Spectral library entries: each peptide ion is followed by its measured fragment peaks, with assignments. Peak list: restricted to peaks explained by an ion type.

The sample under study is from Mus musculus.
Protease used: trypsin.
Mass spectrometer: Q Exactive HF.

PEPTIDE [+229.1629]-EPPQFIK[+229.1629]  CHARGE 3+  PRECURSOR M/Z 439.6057
1) 101.071;3 = imm Q
2) 120.081;62 = imm F
3) 195.113;5 = internal PP
4) 226.119;4 = internal PQ
5) 230.170;33 = whole tag
6) 323.171;9 = internal PPQ
7) 331.218;12 = a1
8) 359.213;88 = b1
9) 359.252;2 = y1-NH3
10) 376.276;79 = y1
11) 456.266;100 = b2
12) 470.239;2 = internal PPQF
13) 489.360;37 = y2
14) 525.325;1 = a3
15) 553.316;1 = b3
16) 636.429;20 = y3
17) 653.383;9 = a4
18) 681.377;18 = b4
19) 747.462;5 = y4-NH3
20) 800.451;3 = a5
21) 828.449;1 = b5
ID confidence: secure

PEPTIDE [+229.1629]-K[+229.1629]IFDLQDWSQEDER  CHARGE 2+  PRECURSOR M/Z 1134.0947
1) 101.072;5 = imm Q
2) 102.055;3 = imm E
3) 112.087;6 = imm R-NH3
4) 158.093;9 = y1-NH3
5) 159.092;5 = imm W
6) 175.119;48 = y1
7) 216.098;4 = internal SQ
8) 230.170;81 = whole tag
9) 245.077;4 = internal ED
10) 286.151;6 = y2-H2O
11) 287.135;8 = y2-NH3
12) 304.162;100 = y2
13) 419.189;9 = y3
14) 559.434;18 = a1
15) 587.429;51 = b1
16) 659.894;22 = b7(2+)
17) 672.518;8 = a2
18) 676.290;3 = y5
19) 700.513;12 = b2
20) 763.323;6 = y6
21) 787.447;3 = b9-H2O(2+)
22) 796.453;3 = b9(2+)
23) 819.588;4 = a3
24) 847.582;7 = b3
25) 931.394;4 = y7-H2O
26) 932.384;4 = y7-NH3
27) 949.402;60 = y7
28) 962.609;49 = b4
29) 1064.427;3 = y8
30) 1075.690;5 = b5
31) 1203.753;5 = b6
32) 1305.573;22 = y10
33) 1318.780;18 = b7
34) 1420.595;3 = y11
35) 1567.663;3 = y12
36) 1568.662;4 = y12 iso1
37) 1680.755;3 = y13
ID confidence: secure

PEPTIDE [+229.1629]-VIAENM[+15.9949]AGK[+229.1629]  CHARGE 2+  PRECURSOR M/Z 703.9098
1) 102.056;3 = imm E
2) 230.170;100 = whole tag
3) 301.244;32 = a1
4) 329.239;42 = b1
5) 376.276;16 = y1
6) 414.328;6 = a2
7) 433.297;18 = y2
8) 442.323;22 = b2
9) 504.335;14 = y3
10) 513.360;14 = b3
11) 587.372;9 = y4-CH4SO
12) 614.407;4 = a4
13) 642.404;15 = b4
14) 671.909;26 = precursor-CH4SO(2+)
15) 701.415;10 = y5-CH4SO
16) 728.451;11 = a5
17) 756.447;10 = b5
18) 830.458;9 = y6-CH4SO
19) 839.488;4 = b6-CH4SO
20) 901.496;13 = y7-CH4SO
21) 910.526;3 = b7-CH4SO
22) 1014.581;11 = y8-CH4SO
ID confidence: secure

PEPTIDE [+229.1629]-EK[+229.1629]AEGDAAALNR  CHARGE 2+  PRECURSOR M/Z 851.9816
1) 112.087;7 = imm R-NH3
2) 158.093;8 = y1-NH3
3) 175.119;37 = y1
4) 214.119;5 = internal AAA
5) 230.171;50 = whole tag
6) 272.136;17 = y2-NH3
7) 289.162;6 = y2
8) 331.218;8 = a1
9) 359.213;11 = b1
10) 385.220;4 = y3-NH3
11) 402.247;4 = y3
12) 473.284;6 = y4
13) 544.323;5 = y5
14) 544.804;39 = b6(2+)
15) 580.323;24 = b7(2+)
16) 598.331;6 = y6-NH3
17) 615.358;100 = y6
18) 615.841;42 = b8(2+)
19) 651.360;31 = b9(2+)
20) 672.877;7 = y11(2+)
21) 688.478;7 = a2
22) 707.904;4 = b10(2+)
23) 716.473;12 = b2
24) 730.391;6 = y7
25) 759.513;4 = a3
26) 764.919;5 = b11(2+)
27) 787.407;19 = y8
28) 787.508;10 = b3
29) 842.971;4 = precursor-H2O(2+)
30) 843.470;10 = precursor-NH3(2+)
31) 888.557;4 = a4
32) 916.450;6 = y9
33) 916.553;8 = b4
34) 987.487;9 = y10
35) 1088.602;36 = b6
36) 1159.639;8 = b7
37) 1202.680;3 = a8
38) 1230.675;11 = b8
39) 1301.714;8 = b9
40) 1344.746;6 = y11
ID confidence: secure